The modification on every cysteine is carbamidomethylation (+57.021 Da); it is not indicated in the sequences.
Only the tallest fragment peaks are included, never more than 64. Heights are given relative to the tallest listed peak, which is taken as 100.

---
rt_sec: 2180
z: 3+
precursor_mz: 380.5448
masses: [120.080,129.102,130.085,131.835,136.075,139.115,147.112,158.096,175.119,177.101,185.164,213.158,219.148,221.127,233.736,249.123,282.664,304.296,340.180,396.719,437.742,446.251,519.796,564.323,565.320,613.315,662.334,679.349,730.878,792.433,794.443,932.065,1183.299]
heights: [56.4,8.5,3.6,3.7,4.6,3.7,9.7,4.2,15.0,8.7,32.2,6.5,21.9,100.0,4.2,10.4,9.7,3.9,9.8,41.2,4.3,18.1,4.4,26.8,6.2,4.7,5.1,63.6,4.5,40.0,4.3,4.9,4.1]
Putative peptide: TFVLDNFKR
Probability: 99%
Also possible: none in contention
Theoretical neutral mass: 1138.6135 Da; Mass error: -0.8 ppm; Matched intensity: 81%; Cleavages seen: 6 of 8; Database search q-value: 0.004; Protein: Probable elongation factor 1-gamma (eef-1G, P54412); Location: 250-258; Species: Caenorhabditis elegans; Neutral mass: 1138.613 Da; Specificity: one end was not made by the enzyme; Residues whose order the peaks leave open: N6-K8
Ions assigned: 175.119 (y1) | 564.323 (y4) | 282.664 (y4++) | 679.349 (y5) | 340.180 (y5++) | 792.433 (y6) | 396.719 (y6++) | 446.251 (y7++) | 519.796 (y8++) | 249.123 (b2) | 662.334 (y5-NH3) | 437.742 (y7-NH3++) | 221.127 (a2) | 185.164 (VL-CO internal) | 213.158 (VL internal) | 120.080 (F immonium)

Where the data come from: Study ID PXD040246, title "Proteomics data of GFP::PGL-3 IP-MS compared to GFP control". The origin of the sample is Caenorhabditis elegans. The sample: material: embryos; treatment: heat stress (26 °C); extract: GFP-Trap immunoprecipitation. The digestion used trypsin. Mass spectrometer: Orbitrap Exploris 480. Fragmentation method: HCD.